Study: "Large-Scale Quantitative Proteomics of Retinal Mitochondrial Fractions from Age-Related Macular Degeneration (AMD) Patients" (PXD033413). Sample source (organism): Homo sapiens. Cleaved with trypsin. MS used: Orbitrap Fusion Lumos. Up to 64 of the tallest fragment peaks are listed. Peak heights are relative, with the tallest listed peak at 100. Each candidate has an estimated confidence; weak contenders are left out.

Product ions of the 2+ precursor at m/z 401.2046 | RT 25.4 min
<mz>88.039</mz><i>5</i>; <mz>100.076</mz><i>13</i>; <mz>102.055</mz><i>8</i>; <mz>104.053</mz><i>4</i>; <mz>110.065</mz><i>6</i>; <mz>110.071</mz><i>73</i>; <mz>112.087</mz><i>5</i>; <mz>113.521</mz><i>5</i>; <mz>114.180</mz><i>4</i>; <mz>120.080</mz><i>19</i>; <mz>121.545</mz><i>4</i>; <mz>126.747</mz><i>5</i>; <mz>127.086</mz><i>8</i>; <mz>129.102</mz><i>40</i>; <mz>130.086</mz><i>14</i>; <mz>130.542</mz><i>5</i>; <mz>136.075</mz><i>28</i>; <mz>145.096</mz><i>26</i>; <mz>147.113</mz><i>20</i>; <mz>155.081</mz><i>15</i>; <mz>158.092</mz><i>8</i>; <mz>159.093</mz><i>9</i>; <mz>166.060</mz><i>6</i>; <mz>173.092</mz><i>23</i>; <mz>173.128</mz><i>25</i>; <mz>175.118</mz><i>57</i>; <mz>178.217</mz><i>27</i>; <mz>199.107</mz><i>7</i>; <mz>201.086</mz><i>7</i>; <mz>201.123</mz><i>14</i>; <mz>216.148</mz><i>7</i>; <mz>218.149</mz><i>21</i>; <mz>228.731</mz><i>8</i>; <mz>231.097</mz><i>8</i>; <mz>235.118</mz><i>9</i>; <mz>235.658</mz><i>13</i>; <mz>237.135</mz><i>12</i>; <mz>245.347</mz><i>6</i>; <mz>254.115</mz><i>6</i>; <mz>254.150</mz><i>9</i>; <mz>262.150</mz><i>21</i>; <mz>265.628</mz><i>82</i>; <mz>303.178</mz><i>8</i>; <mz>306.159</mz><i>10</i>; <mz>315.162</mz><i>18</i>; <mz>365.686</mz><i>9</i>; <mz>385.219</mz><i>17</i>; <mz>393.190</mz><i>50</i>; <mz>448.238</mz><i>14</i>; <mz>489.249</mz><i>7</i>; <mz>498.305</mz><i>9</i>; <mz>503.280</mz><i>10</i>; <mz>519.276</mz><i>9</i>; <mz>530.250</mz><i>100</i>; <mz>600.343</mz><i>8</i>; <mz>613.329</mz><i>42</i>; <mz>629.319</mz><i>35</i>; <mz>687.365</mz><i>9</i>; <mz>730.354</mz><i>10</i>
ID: ATVHMSR, firm
Formula: C32H56N12O10S
Precursor error: -2.1 ppm
Share of listed intensity explained: 57%
Backbone bonds with an ion: 6 of 6
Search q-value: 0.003
Protein match: Putative lipid scramblase CLPTM1 (CLPTM1, O96005)
Measured neutral mass: 800.395 Da
Termini: one end was not made by the enzyme
Ions assigned: {"530.250": "y4", "265.628": "y4^2+", "110.071": "Imm-H", "175.118": "y1", "393.190": "y3", "629.319": "y5", "145.096": "a2", "173.128": "internal-TV-CO", "173.092": "b2", "262.150": "y2", "315.162": "y5^2+", "155.081": "b2-H2O", "201.123": "internal-TV", "237.135": "internal-VH", "306.159": "y5-H2O^2+", "365.686": "y6^2+", "254.150": "b3-H2O", "158.092": "y1-NH3", "112.087": "Imm-R-NH3", "104.053": "Imm-M"}